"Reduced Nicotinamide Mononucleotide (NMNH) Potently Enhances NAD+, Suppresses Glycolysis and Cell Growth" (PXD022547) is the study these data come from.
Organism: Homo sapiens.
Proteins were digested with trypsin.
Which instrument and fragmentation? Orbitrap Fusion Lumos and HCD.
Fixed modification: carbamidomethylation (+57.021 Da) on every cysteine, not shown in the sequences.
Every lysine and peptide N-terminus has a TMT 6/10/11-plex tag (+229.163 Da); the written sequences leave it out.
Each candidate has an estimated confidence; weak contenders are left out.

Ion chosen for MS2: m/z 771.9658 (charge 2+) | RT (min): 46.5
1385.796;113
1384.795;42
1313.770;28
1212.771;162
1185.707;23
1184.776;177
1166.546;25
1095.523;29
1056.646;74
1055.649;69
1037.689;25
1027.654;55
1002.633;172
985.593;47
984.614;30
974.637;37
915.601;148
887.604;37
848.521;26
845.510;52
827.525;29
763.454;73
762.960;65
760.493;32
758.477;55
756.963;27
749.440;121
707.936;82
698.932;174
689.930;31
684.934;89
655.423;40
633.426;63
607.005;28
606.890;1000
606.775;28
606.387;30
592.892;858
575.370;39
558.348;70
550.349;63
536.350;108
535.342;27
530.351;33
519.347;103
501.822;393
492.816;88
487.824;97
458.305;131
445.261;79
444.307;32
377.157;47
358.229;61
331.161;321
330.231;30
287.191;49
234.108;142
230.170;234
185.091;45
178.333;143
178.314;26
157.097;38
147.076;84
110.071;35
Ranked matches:
#1 GASLKSPLPSQ 99%
Elemental formula: C63[13C]8H121N15[15N]2O20
Precursor mass error: -0.8 ppm
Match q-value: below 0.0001
From protein: Large ribosomal subunit protein mL52 (MRPL52, Q86TS9)
Protein's organism: Homo sapiens
Stretches of unproven order: none
Ions assigned:
1385.796;113 (unassigned)
1384.795;42 (unassigned)
1313.770;28 (unassigned)
1212.771;162 (b8)
1185.707;23 (y9)
1184.776;177 (a8)
1166.546;25 (unassigned)
1095.523;29 (unassigned)
1056.646;74 (unassigned)
1055.649;69 (unassigned)
1037.689;25 (unassigned)
1027.654;55 (unassigned)
1002.633;172 (b6)
985.593;47 (y7)
984.614;30 (b6-H2O)
974.637;37 (a6)
915.601;148 (b5)
887.604;37 (a5)
848.521;26 (unassigned)
845.510;52 (unassigned)
827.525;29 (unassigned)
763.454;73 (precursor-NH3 2+)
762.960;65 (precursor-H2O 2+)
760.493;32 (unassigned)
758.477;55 (unassigned)
756.963;27 (unassigned)
749.440;121 (unassigned)
707.936;82 (unassigned)
698.932;174 (b10 2+)
689.930;31 (b10-H2O 2+)
684.934;89 (unassigned)
655.423;40 (b9 2+)
633.426;63 (unassigned)
607.005;28 (unassigned)
606.890;1000 (b8 2+)
606.775;28 (unassigned)
606.387;30 (unassigned)
592.892;858 (unassigned)
575.370;39 (unassigned)
558.348;70 (b4)
550.349;63 (b7 2+)
536.350;108 (unassigned)
535.342;27 (unassigned)
530.351;33 (a4)
519.347;103 (unassigned)
501.822;393 (b6 2+)
492.816;88 (b6-H2O 2+)
487.824;97 (unassigned)
458.305;131 (b5 2+)
445.261;79 (b3)
444.307;32 (unassigned)
377.157;47 (unassigned)
358.229;61 (b2)
331.161;321 (y3)
330.231;30 (a2)
287.191;49 (b1)
234.108;142 (y2)
230.170;234 (intact tag)
185.091;45 (int. SP)
178.333;143 (unassigned)
178.314;26 (unassigned)
157.097;38 (int. SP-CO)
147.076;84 (y1)
110.071;35 (unassigned)